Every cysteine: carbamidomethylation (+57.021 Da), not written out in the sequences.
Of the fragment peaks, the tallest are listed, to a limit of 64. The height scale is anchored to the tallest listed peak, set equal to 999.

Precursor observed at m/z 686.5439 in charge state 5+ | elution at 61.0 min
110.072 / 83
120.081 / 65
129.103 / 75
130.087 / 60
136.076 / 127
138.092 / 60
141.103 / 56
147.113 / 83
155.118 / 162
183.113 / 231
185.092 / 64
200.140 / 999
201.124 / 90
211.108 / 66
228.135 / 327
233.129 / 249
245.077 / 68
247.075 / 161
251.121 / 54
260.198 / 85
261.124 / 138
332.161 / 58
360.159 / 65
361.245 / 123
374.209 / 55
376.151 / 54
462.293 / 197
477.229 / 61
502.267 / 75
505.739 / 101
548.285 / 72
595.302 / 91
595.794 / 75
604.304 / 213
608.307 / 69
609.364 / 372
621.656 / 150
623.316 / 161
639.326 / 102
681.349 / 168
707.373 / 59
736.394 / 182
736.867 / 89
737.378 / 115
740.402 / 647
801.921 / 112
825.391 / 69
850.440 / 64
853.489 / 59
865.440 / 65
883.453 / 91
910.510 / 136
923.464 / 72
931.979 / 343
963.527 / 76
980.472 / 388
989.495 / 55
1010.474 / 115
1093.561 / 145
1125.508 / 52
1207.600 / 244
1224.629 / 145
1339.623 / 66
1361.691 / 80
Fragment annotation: y1 +K at 147.11, y2 +L at 260.20, y3 +T at 361.25, y4 +T at 462.29, y5 +F at 609.36, y6 +M at 740.40, y7 +I at 853.49, y8 +G at 910.51, y11 +GEQ at 1224.63, y12 +H at 1361.69, y12^2 at 681.35, y14^2 +LQ at 801.92, y15^2 +Y at 883.45, y16^2 +P at 931.98, y16^3 at 621.66, y17^2 +D at 989.50, b2 +NL at 228.14, b8 at 850.44, b9 +I at 963.53, b11 +ED at 1207.60, b11^2 at 604.30, y1-18 at 129.10, y1-17 at 130.09, y13-17^2 at 736.87, y16-17^2 at 923.46, b2-17 at 211.11, b11-18^2 at 595.30, b11-17^2 at 595.79, a2 at 200.14, PY-28 internal at 233.13, ED internal at 245.08, MD internal at 247.08, PY internal at 261.12, DLM internal at 360.16, PYL internal at 374.21, DPY internal at 376.15, PYLQ internal at 502.27, PYLQH internal at 639.33, H immonium at 110.07, F immonium at 120.08, Y immonium at 136.08
Plausible peptides:
- NLGSEVHLIEDLMDPYLQHGEQGIMFTTLK - 0.99
Modifications: none
Formula: C152H238N38O48S2
Error: +1.1 ppm
Species: Homo sapiens
Order not shown by the fragments: N1-L2, G3-L8, E10-D11, L12-M13, L17-Q18, G20-Q22

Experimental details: Sample source (organism): Homo sapiens. enzyme=trypsin. Method used for fragmentation: HCD.